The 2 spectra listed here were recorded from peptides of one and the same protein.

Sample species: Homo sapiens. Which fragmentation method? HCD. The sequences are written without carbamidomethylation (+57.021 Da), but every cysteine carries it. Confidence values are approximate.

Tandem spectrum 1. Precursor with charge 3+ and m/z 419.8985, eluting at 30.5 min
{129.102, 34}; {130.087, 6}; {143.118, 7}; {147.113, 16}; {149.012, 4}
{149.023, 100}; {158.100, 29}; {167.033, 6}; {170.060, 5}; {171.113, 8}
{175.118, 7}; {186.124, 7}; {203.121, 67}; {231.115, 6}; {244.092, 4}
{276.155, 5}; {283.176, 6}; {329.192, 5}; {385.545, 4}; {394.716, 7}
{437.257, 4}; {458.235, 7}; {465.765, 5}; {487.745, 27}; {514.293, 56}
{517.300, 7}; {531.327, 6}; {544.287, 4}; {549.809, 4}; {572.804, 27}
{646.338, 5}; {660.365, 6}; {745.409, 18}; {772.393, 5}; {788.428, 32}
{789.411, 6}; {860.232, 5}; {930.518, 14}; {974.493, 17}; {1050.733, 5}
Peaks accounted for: 147.113 y1+, 276.155 y2+, 517.300 y4+, 646.338 y5+, 745.409 y6+, 437.257 y7++, 930.518 y8+, 465.765 y8++, 514.293 y9++, 231.115 b2+, 129.102 y1-H2O+, 130.087 y1-NH3+, 203.121 a2+, 283.176 internal PGK
ID: MVPGKVELQEK
Posterior probability: 99%
Lower-ranked matches: none

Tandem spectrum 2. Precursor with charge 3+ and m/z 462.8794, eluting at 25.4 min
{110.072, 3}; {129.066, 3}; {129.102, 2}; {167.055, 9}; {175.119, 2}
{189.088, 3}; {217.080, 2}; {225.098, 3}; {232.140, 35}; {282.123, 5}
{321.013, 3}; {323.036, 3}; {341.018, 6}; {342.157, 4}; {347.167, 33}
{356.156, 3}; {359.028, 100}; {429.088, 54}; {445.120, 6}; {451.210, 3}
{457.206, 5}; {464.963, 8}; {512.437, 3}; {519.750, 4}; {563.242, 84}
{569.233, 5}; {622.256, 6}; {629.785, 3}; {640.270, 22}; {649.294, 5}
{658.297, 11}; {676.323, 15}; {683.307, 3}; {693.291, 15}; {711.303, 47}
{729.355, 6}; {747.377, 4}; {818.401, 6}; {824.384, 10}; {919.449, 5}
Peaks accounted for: 175.119 y1+, 232.140 y2+, 347.167 y3+, 563.242 y5+, 282.123 y5++, 676.323 y6+, 818.401 y8+, 919.449 y9+, 629.785 y12++, 658.297 y13++, 129.066 b2+, 569.233 b6+, 640.270 b7+, 711.303 b8+, 356.156 b8++, 824.384 b9+, 729.355 y7-H2O+, 519.750 y10-H2O++, 649.294 y13-H2O++, 622.256 b7-H2O+, 693.291 b8-H2O+, 683.307 a8+, 457.206 parent-NH3+++, 189.088 internal TD-CO, 217.080 internal TD, 225.098 internal SH, 110.072 imm H
ID: AGDSHTAALTDDGR
Posterior probability: 99%
Lower-ranked matches: none

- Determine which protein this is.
  Regulator of chromosome condensation (RCC1, P18754).

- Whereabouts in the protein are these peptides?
  MVPGKVELQEK (110-120), AGDSHTAALTDDGR (126-139).

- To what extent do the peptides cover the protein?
  In residues: 25 of 421, or 6%.